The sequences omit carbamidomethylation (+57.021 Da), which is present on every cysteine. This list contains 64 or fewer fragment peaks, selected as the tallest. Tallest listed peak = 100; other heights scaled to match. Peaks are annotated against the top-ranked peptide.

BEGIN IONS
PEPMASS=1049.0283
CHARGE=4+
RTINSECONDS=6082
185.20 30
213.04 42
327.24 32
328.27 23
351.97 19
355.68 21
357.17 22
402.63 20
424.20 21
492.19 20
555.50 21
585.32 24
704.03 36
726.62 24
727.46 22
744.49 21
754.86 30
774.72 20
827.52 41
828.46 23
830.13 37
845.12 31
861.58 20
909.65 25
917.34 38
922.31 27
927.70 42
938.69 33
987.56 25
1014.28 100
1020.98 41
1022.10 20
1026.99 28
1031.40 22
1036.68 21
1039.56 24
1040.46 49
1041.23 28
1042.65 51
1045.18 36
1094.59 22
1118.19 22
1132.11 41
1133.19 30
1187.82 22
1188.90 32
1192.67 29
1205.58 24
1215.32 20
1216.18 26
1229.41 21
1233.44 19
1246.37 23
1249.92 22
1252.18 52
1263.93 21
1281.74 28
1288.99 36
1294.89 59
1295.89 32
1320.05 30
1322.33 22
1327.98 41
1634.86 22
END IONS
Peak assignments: 909.65 = y15++; 1132.11 = y19++; 1205.58 = y20++; 1252.18 = y34+++; 213.04 = b2; 327.24 = b3; 1188.90 = b23++; 185.20 = a2; 1327.98 = y36+++ or y23++
What it could be:
1. LVNLGNATGHPSFVMSASFTN[Deamidated]QTLAQIELWTNPGKYER - 20%
2. LVNLGNATGHPSFVMSASFTNQTLAQ[Deamidated]IELWTNPGKYER - 10%
3. LVNLGNATGHPSFVMSASFTNQTLAQIELWTN[Deamidated]PGKYER - 5%
The site of the modification is ambiguous.
Neutral mass: 4192.084 Da

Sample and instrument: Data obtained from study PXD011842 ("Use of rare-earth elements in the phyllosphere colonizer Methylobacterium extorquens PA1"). Sample species: Methylorubrum extorquens PA1. Recorded for this sample: strain: PA1; material: bacterial cells. Enzyme used for proteolysis: trypsin. Peptides were fragmented with HCD and the spectra were recorded on Orbitrap Fusion. The fragment scans are low resolution (about ±0.5 m/z).